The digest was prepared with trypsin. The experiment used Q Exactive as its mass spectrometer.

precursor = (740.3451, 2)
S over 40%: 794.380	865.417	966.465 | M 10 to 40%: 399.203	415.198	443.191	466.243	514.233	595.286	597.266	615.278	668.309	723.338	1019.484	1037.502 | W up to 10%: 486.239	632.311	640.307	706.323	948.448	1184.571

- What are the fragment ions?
  * 466.24 = y4
* 595.29 = y5
* 723.34 = y6
* 794.38 = y7
* 865.42 = y8
* 966.47 = y9
* 1037.50 = y10
* 1184.57 = y11
* 443.19 = b4
* 514.23 = b5
* 615.28 = b6
* 706.32 = y6-NH3
* 948.45 = y9-H2O
* 1019.48 = y10-H2O
* 632.31 = y12-H2O++
* 597.27 = b6-H2O
* 668.31 = b7-H2O
* 415.20 = a4
* 486.24 = a5

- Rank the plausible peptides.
  [-17.0265]-QSPFATAAQEAGYR (99%)

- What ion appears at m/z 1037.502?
  The signal at m/z 1037.502 corresponds to y10, namely the last 10 residues (ATAAQEAGYR), charge 1+.

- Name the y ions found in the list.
  y4, y5, y6, y7, y8, y9, y10 and y11.

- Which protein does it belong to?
  Probable protein phosphatase 2C 80 (At5g66720, Q9LVQ8), residues 382 to 395.